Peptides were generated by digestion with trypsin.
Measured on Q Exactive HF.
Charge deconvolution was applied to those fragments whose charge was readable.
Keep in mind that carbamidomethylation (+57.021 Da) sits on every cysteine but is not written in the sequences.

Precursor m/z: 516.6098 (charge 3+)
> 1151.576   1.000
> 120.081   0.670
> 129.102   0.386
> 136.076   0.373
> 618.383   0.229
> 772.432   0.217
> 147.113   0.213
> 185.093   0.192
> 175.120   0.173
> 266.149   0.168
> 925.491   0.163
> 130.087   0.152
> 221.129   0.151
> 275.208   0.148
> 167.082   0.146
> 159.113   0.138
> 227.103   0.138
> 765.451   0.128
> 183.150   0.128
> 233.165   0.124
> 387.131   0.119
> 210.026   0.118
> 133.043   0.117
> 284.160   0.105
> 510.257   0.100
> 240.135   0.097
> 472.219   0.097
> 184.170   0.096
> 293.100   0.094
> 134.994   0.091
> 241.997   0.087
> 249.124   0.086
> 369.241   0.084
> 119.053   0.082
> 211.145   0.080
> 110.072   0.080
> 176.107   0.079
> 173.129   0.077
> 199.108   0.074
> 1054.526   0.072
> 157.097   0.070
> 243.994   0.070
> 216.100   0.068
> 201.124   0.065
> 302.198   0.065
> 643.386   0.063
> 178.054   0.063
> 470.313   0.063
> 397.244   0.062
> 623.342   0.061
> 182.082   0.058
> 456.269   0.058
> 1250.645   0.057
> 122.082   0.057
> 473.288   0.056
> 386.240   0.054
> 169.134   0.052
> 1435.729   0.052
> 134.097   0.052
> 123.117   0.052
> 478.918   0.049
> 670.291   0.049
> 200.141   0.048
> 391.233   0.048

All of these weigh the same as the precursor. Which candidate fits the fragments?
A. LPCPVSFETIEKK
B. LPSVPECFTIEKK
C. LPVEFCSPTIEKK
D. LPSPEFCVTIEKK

Answer B: LPSVPECFTIEKK. In terms of matched b and y ions, the counts are 4 for A, 11 for B, 4 for C and 5 for D.

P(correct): 99%
Identified fragments: 147.113: y1, 275.208: y2, 618.383: y5, 765.451: y6, 925.491: y7, 1054.526: y8, 1151.576: y9, 1250.645: y10, 478.918: y12+++, 211.145: b2, 397.244: b4, 623.342: b6, 129.102: y1-H2O, 130.087: y1-NH3, 386.240: y3-H2O, 183.150: a2, 266.149: internal PSV-H2O, 284.160: internal PSV, 387.131: internal PEC, 510.257: internal PSVPE, 670.291: internal PSVPEC, 120.081: immonium F, 133.043: immonium C(cam)